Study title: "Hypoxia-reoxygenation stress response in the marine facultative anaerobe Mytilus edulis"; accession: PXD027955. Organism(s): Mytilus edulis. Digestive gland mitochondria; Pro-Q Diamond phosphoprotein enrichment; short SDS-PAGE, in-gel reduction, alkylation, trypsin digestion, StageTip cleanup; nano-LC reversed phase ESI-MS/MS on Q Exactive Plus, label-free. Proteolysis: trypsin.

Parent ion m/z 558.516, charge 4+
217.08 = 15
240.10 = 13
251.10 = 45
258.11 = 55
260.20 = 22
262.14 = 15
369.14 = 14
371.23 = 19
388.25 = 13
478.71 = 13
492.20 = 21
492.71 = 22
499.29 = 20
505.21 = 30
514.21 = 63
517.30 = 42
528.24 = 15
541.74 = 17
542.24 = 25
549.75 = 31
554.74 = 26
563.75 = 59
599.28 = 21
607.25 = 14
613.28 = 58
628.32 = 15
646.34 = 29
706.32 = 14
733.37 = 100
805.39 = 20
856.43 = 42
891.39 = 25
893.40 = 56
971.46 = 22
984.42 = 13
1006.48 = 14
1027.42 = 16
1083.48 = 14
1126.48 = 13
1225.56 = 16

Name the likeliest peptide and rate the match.
AADYSGSHHTVVIC(cam)SEEQLK
Conf.: 0.99
Not ruled out: -

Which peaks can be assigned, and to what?
260.20 y2 | 388.25 y3 | 517.30 y4 | 646.34 y5 | 733.37 y6 | 893.40 y7 | 1006.48 y8 | 258.11 b3 | 1027.42 b10 | 514.21 b10++ | 1126.48 b11 | 563.75 b11++ | 1225.56 b12 | 613.28 b12++ | 371.23 y3-NH3 | 499.29 y4-H2O | 628.32 y5-H2O | 240.10 b3-H2O | 505.21 b10-H2O++ | 554.74 b11-H2O++ | 217.08 internal-SE | 251.10 internal-YS

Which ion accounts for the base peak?
Peak m/z 733.37 -> y6: the last 6 residues (SEEQLK), charge 1+.

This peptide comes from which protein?
LLGL (MEDL_1869, A0A8S3PRL2), residues 1016 to 1035; it is shared, with other genes numbering 1.

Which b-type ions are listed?
b3, b10, b11 and b12.